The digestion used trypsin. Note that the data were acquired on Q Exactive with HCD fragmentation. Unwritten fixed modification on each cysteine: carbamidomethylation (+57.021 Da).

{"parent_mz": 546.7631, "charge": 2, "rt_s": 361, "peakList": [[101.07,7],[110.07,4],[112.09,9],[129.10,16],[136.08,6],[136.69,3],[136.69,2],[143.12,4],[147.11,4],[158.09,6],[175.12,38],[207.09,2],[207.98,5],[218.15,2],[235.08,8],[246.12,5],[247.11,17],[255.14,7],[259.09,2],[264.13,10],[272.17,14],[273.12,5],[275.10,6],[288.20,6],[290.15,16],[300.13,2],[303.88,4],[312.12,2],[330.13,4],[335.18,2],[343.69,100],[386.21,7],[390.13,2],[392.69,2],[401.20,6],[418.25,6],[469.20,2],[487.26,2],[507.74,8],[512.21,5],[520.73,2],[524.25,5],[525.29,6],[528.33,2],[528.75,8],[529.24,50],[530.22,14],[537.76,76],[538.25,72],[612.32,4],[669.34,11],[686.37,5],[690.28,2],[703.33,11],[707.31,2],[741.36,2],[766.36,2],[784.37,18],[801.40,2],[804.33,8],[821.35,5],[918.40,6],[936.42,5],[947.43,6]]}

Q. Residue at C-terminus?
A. The residue is arginine (R).

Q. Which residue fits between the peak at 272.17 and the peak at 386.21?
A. The interval measures 114.04 and matches asparagine (N), residue mass 114.04.

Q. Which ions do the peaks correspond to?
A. {"y1 +R": 175.12, "y2 +P": 272.17, "y3 +N": 386.21, "y6 +GSR": 686.37, "y6(2+)": 343.69, "y7 +D": 801.40, "y7(2+)": 401.20, "b6": 707.31, "b7 +N": 821.35, "b8 +P": 918.40, "y1-17": 158.09, "y2-17": 255.14, "y4-17": 525.29, "y5-17": 612.32, "y6-17": 669.34, "y6-17(2+)": 335.18, "y7-17": 784.37, "y7-17(2+)": 392.69, "y8-17": 947.43, "b2-17": 275.10, "b3-17": 390.13, "b6-17": 690.28, "b7-17": 804.33, "a1": 101.07, "a2": 264.13, "prec-18(2+)": 537.76, "prec-17(2+)": 538.25, "Imm-R-17": 112.09, "Imm-Y": 136.08}

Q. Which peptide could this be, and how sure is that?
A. QYDGSRNPR
ID confidence: 0.98
Other candidates: none close

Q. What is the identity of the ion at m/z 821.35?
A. m/z 821.35 is assigned as b7, that is, the first 7 residues (QYDGSRN), charge 1+.

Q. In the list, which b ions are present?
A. b6, b7 and b8.

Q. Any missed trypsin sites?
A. It contains 1, located after R6.